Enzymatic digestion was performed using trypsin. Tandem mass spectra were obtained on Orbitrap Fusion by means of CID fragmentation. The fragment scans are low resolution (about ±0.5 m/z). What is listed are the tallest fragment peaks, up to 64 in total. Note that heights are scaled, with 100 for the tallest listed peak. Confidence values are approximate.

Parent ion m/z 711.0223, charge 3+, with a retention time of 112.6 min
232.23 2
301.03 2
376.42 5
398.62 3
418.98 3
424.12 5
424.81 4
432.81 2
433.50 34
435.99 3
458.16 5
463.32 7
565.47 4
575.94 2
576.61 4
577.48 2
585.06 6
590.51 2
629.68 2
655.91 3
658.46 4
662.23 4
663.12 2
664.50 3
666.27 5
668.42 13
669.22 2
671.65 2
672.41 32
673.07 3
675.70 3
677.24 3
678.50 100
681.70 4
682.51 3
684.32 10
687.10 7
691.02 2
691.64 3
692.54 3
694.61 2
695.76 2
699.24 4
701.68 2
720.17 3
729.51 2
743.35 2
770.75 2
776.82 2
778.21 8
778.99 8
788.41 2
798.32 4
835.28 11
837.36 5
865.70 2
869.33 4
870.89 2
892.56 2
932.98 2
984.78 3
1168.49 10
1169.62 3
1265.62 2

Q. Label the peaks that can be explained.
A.
m/z 678.50: prec-98(3+)
m/z 433.50: b6-98(2+)
m/z 668.42: y12(2+)
m/z 1168.49: y11
m/z 684.32: y6
m/z 458.16: y4
m/z 666.27: y6-18
m/z 798.32: y8
m/z 1169.62: y11 iso1
m/z 232.23: y2

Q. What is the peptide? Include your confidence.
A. (tmt)-RPLLSS(ph)PSWGGPEPEGR
Reliability: strong, 95%

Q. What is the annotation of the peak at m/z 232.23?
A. m/z 232.23 is assigned as y2, that is, the last 2 residues (GR), charge 1+.